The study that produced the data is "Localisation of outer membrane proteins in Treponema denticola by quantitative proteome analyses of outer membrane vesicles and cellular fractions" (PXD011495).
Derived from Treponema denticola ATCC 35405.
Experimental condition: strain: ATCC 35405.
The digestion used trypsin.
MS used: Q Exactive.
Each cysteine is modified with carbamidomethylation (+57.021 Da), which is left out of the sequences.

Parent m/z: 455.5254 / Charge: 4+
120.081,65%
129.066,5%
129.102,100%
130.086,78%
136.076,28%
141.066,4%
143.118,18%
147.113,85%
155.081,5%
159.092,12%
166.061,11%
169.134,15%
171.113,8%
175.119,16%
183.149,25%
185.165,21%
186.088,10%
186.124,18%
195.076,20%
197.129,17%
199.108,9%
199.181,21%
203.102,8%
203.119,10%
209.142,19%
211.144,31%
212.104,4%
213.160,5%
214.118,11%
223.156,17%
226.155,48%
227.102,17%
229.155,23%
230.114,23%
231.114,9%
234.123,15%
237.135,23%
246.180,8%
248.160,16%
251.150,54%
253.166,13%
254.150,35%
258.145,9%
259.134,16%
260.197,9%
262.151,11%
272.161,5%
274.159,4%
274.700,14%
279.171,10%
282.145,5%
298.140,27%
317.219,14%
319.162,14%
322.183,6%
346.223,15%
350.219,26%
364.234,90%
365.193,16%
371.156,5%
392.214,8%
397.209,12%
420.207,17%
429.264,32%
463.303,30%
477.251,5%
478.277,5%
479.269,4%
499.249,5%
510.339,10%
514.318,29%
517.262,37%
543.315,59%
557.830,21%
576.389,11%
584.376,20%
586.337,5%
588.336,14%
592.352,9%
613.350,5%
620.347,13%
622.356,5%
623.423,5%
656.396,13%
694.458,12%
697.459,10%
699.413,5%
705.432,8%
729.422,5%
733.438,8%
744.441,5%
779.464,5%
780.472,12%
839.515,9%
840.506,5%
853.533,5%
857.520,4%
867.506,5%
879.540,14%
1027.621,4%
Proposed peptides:
  LLHVLESGLIRPVGSTK | 0.95
Precursor error: -0.1 ppm
Bond coverage: 11 of 16
Taxon: Treponema denticola
Stretches of unproven order: L1-H3, G8-L9, P12-V13, G14-S15
Annotation: 147.11 (y_1), 248.16 (y_2), 392.21 (y_4), 588.34 (y_6), 744.44 (y_7), 857.52 (y_8), 429.26 (y_8 2+), 1027.62 (y_10), 514.32 (y_10 2+), 557.83 (y_11 2+), 622.36 (y_12 2+), 364.23 (b_3), 463.30 (b_4), 576.39 (b_5), 705.43 (b_6), 129.10 (y_1-H2O), 130.09 (y_1-NH3), 839.52 (y_8-H2O), 613.35 (y_12-H2O 2+), 346.22 (b_3-H2O), 656.40 (b_12-NH3 2+), 199.18 (a_2), 254.15 (PVG internal), 258.15 (SGL internal), 350.22 (LHV internal)